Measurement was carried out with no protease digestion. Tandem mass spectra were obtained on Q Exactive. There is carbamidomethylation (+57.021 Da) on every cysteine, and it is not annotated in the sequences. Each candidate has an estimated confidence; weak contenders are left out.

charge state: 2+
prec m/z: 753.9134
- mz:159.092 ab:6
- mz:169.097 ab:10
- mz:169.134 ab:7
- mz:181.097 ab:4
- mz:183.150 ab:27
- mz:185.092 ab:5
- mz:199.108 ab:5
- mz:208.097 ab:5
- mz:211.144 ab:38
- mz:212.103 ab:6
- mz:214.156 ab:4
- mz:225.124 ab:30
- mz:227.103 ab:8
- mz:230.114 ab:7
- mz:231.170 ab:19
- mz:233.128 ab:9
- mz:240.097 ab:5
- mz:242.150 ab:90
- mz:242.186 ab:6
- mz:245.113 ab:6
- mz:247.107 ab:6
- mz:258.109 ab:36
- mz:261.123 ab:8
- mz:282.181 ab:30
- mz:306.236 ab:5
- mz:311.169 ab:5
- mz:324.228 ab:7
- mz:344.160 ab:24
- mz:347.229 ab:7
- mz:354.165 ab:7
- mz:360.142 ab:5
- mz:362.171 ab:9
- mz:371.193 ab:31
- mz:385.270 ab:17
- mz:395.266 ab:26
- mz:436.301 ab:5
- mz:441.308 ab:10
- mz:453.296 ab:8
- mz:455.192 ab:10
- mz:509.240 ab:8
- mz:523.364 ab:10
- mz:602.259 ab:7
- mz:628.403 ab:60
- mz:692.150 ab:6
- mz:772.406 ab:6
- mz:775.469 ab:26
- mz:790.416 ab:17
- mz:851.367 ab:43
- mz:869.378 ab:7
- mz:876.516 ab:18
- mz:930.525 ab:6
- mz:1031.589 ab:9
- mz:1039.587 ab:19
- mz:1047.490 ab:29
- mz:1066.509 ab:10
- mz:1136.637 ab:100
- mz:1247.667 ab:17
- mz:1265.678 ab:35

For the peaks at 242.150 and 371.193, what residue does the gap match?
The spacing of 129.043 matches glutamate (E), whose residue mass is 129.043.

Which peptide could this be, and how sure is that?
IQEPYTFPAILKS - 0.99

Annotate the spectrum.
internal PA (169.10) | internal EP-CO (199.11) | a(2) (214.16) | b(2)-NH3 (225.12) | internal EP (227.10) | internal QE-CO (230.11) | internal PY-CO (233.13) | internal QE-H2O (240.10) | b(2) (242.15) | internal LK (242.19) | internal QE (258.11) | internal PY (261.12) | internal PAI (282.18) | internal PYT-H2O (344.16) | y(3) (347.23) | b(3)-NH3 (354.17) | internal PYT (362.17) | b(3) (371.19) | internal PAIL (395.27) | internal PYTF (509.24) | internal PAILK (523.36) | y(6) (628.40) | y(7) (775.47) | y(8) (876.52) | y(9) (1039.59) | y(10) (1136.64) | y(11)-H2O (1247.67) | y(11) (1265.68)

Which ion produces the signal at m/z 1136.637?
It is y(10) at m/z 1136.637: the last 10 residues (PYTFPAILKS), charge 1+.

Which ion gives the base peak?
Ion: y(10). m/z: 1136.637. Corresponds to the last 10 residues (PYTFPAILKS), charge 1+.

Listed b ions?
b2 and b3.

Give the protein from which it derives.
N-acetylglucosamine-6-sulfatase (Gns, Q8BFR4, Mus musculus), residues 118 to 130.